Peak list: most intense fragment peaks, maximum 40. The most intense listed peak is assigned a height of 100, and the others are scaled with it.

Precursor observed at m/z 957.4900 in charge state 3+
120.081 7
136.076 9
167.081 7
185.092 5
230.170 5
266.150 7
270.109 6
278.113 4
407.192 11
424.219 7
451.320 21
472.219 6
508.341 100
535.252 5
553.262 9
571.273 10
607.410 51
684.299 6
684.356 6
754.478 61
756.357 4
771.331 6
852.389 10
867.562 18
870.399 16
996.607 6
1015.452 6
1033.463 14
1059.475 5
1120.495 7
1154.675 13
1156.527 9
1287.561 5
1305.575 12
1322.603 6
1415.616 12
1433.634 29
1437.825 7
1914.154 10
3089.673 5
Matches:
1. YGGPPPDSVYSGQQPSVGTEIFVGK(+304.21)	99%
Mods: a TMTpro tag on K25
Formula: C124[13C]7H197N29[15N]2O41
Calculated mass: 2869.4459 Da
Error: +0.8 ppm
Matched intensity: 84%
Bonds covered: 16 of 24
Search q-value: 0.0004
Assigned peaks: y1 (451.320) | y2 (508.341) | y3 (607.410) | y4 (754.478) | y5 (867.562) | y6 (996.607) | y8 (1154.675) | y11 (1437.825) | b3 (278.113) | b5 (472.219) | b7 (684.299) | b8 (771.331) | b9 (870.399) | b10 (1033.463) | b11 (1120.495) | b13 (1305.575) | b14 (1433.634) | b9-H2O (852.389) | b10-H2O (1015.452) | b13-H2O (1287.561) | b14-H2O (1415.616) | int. PS-H2O (167.081) | int. PS (185.092) | int. PPPD (407.192) | int. PSVGTE (571.273) | F immonium (120.081) | Y immonium (136.076)

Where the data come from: Organism of origin: Rattus norvegicus. The digestion used trypsin. The instrument used was Q Exactive HF.